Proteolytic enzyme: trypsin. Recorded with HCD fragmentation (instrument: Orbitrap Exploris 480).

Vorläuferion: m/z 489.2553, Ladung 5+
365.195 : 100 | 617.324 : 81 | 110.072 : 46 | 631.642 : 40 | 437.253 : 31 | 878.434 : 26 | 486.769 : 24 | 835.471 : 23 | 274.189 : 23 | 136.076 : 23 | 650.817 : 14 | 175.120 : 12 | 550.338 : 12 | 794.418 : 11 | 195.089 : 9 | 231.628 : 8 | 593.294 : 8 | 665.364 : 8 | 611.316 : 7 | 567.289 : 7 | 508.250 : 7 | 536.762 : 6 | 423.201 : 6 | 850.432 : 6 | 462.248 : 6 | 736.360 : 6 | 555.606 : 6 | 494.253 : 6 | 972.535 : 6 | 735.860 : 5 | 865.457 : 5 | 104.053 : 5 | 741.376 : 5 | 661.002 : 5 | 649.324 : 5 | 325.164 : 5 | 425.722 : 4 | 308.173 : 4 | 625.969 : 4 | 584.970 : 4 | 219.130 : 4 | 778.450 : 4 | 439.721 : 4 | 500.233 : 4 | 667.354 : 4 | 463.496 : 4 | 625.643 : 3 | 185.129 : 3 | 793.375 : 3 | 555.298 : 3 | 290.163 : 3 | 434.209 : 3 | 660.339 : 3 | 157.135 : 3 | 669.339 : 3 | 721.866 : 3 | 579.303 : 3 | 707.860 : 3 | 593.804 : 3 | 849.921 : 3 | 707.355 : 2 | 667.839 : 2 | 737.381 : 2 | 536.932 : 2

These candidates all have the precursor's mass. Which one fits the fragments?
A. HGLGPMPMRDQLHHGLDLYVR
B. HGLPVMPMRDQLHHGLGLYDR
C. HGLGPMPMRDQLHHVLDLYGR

Pick A, HGLGPMPMRDQLHHGLDLYVR.

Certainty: almost certain
Peak identities: 365.195 (b4), 617.324 (y15^3), 110.072 (imm. H), 631.642 (b17^3), 437.253 (y3), 486.769 (y8^2), 835.471 (y7), 274.189 (y2), 136.076 (imm. Y), 175.120 (y1), 550.338 (y4), 195.089 (b2), 231.628 (b5^2), 593.294 (b6), 665.364 (y5), 611.316 (parent^4), 423.201 (internal HGLD), 462.248 (b5), 736.360 (b13^2 iso1), 555.606 (b15^3), 972.535 (y8), 735.860 (b13^2), 104.053 (imm. M), 741.376 (internal PMRDQL), 661.002 (y16^3), 308.173 (b3), 584.970 (y14^3), 219.130 (y3^2), 778.450 (y6), 500.233 (internal PMRD), 667.354 (y11-NH3^2), 555.298 (y9^2), 290.163 (b3-H2O), 669.339 (b18^3)